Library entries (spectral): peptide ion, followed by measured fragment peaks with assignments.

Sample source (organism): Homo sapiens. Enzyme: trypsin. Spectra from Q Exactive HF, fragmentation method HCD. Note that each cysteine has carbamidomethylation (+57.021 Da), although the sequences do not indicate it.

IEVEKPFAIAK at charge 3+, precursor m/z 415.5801
120.081	16	Imm-F
129.102	100	y1-H2O
130.087	22	y1-NH3
133.086	10	?
136.076	21	?
143.117	8	?
147.113	30	y1
157.133	5	?
158.092	5	?
166.061	6	?
171.113	5	?
173.129	12	?
175.119	38	?
178.053	13	?
183.112	18	?
185.128	6	?
200.139	11	y2-H2O
201.123	56	y2-NH3
205.035	7	?
210.025	15	?
211.107	9	?
215.139	47	a2
217.134	6	?
218.150	30	y2
222.123	5	?
226.119	6	?
229.116	13	?
234.123	6	?
237.006	5	?
240.134	40	?
243.134	25	b2
245.129	11	?
251.150	15	?
258.144	9	?
271.176	6	?
288.202	25	?
316.166	41	internal-PFA
331.233	10	y3
337.150	21	?
344.976	24	?
347.192	7	?
371.227	9	?
387.201	6	?
387.745	8	y7^2
399.237	5	?
401.249	7	?
401.290	8	?
402.270	13	y4
408.224	7	?
429.250	19	internal-PFAI
443.262	7	y8-H2O^2
469.218	5	?
488.320	35	?
500.286	10	internal-PFAIA
501.803	5	y9^2
549.343	8	y5
557.328	12	?
559.349	7	?
566.319	5	y10^2
628.382	8	?
646.391	76	y6
774.488	16	y7
783.401	7	?
903.528	14	y8
How sure: high

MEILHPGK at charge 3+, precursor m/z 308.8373
120.081	4	?
122.060	2	?
127.087	2	internal-PG-CO
129.066	6	?
129.102	18	y1-H2O
130.086	11	y1-NH3
140.071	1	?
141.065	1	?
147.113	20	y1
151.097	9	y3^2
155.081	5	internal-PG
166.062	4	?
169.134	2	?
170.064	4	?
170.117	3	?
173.093	6	?
175.119	3	?
178.133	1	?
185.091	1	?
186.124	7	y2-H2O
187.108	3	y2-NH3
188.074	13	?
197.129	20	?
199.181	8	?
204.134	38	y2
215.139	29	internal-EI-CO
219.626	5	y4^2
223.156	7	internal-LH-CO
225.123	3	internal-EI-H2O
233.095	13	a2
234.123	5	?
235.119	16	internal-HP
243.133	3	internal-EI
251.150	15	internal-LH
258.650	4	?
261.089	12	b2
274.129	6	?
274.663	4	?
276.168	4	y5^2
283.177	8	y3-H2O
284.160	1	y3-NH3
292.140	3	internal-HPG
293.171	1	?
298.177	5	?
301.187	100	y3
326.171	3	?
332.709	1	y6^2
346.223	1	?
364.233	6	internal-ILH
374.174	3	b3
388.227	3	y7-H2O^2
419.240	6	?
420.235	17	y4-H2O
438.245	10	y4
447.271	10	?
475.265	7	?
493.274	1	internal-EILH
516.293	2	?
517.290	1	?
551.330	8	y5
629.336	1	?
647.350	2	?
664.415	2	y6
How sure: high